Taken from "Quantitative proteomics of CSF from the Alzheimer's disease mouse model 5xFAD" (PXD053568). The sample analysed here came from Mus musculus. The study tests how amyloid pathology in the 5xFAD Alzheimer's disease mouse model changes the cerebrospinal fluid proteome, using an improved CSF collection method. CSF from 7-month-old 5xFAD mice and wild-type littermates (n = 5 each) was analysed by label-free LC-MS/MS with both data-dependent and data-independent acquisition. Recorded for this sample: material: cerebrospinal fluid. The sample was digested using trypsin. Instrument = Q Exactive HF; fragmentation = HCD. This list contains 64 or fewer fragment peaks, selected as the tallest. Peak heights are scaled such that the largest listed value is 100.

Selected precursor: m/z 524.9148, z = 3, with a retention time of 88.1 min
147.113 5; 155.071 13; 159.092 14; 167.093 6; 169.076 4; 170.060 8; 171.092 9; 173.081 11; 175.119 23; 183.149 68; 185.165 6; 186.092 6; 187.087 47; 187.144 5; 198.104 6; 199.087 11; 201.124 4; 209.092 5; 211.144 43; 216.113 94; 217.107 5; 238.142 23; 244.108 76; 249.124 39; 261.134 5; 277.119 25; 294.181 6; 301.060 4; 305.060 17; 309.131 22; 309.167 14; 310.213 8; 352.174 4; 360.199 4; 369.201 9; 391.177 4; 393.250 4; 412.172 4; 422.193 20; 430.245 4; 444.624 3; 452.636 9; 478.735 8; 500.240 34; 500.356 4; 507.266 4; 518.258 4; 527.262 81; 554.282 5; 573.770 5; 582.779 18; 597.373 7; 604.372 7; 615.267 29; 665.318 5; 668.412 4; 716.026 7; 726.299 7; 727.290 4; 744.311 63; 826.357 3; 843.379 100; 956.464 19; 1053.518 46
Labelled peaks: 175.119 (y1 +R), 369.201 (y2 +H(cam)), 500.240 (y3 +M), 615.267 (y4 +D), 744.311 (y5 +E), 843.379 (y6 +V), 422.193 (y6²⁺), 956.464 (y7 +I), 478.735 (y7²⁺), 1053.518 (y8 +P), 527.262 (y8²⁺), 665.318 (y10²⁺ +FE), 244.108 (b2 +GW), 391.177 (b3 +F), 352.174 (y2-NH3), 726.299 (y5-H2O), 727.290 (y5-NH3), 826.357 (y6-NH3), 518.258 (y8-H2O²⁺), 582.779 (y9-H2O²⁺), 216.113 (a2), 183.149 (PI-CO internal), 211.144 (PI internal), 249.124 (FE-CO internal), 277.119 (FE internal), 310.213 (PIV internal), 554.282 (PIVED internal), 159.092 (Imm-W)
What it could be:
- GWFEPIVEDMH(cam)R (high)
Backbone bonds with an ion: 10 of 11 | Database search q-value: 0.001 | Protein's organism: Mus musculus